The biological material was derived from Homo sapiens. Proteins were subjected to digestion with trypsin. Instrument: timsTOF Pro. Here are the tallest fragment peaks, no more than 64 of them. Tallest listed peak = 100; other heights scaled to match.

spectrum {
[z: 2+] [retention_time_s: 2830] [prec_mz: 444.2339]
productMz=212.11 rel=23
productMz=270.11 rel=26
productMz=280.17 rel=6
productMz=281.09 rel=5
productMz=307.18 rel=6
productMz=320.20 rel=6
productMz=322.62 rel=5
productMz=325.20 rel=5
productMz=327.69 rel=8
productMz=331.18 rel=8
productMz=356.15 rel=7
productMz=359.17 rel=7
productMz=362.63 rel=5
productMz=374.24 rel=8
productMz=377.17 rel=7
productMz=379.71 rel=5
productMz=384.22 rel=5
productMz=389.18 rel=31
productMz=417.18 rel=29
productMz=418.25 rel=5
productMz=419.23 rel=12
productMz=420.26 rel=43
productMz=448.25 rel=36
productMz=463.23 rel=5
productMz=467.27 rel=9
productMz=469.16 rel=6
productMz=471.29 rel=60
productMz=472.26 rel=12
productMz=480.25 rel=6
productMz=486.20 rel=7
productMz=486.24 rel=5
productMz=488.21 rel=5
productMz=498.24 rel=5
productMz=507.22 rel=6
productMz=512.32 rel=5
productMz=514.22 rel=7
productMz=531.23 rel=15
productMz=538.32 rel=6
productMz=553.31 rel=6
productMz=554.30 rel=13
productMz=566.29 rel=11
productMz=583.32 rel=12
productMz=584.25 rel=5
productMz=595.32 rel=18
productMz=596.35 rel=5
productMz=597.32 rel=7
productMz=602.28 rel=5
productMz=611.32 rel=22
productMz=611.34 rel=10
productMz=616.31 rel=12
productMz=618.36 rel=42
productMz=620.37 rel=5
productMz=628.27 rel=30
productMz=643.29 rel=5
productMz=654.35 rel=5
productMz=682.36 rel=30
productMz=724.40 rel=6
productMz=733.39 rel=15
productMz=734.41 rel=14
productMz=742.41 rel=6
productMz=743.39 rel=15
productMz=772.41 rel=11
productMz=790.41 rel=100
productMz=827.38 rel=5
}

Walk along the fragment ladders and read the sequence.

Given a precursor m/z of 444.2339 and a charge of 2+, the neutral mass equals 886.453 Da.

y series (read from the C-terminus; start 19.018, water plus a proton):
y? 374.24: +355.22 = an unresolved gap
y? 471.29: +97.05 = P
y? 618.36: +147.07 = F
y? 733.39: +115.03 = D
y? 790.41: +57.02 = G
Spacing between the final y ion and MH+: 97.05 = P

With a proton (1.007) as the starting point, the b ladder from the N-terminus reads:
b? 270.11: +269.10 = an unresolved gap
b? 417.18: +147.07 = F
b? 628.27: +211.09 = a gap that could be N + P
From the last b ion up to MH+ less water: 241.18 = a gap that could be K + L/I

The complement of y 374.24 lies 114.04 from b 628.27: N

Combined: PGDFPN<gap 241.18>. These steps give only the mass of each gap.

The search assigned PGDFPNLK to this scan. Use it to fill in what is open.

241.18 Da is LK, whose residues add up to 241.179.
Its calculated mass is 886.455 Da, and the precursor gives 886.453.

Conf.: 99%
Peak assignments: y3 374.24 | y4 471.29 | y5 618.36 | y6 733.39 | y7 790.41 | b3 270.11 | b4 417.18 | b6 628.27 | y7-H2O 772.41 | a4 389.18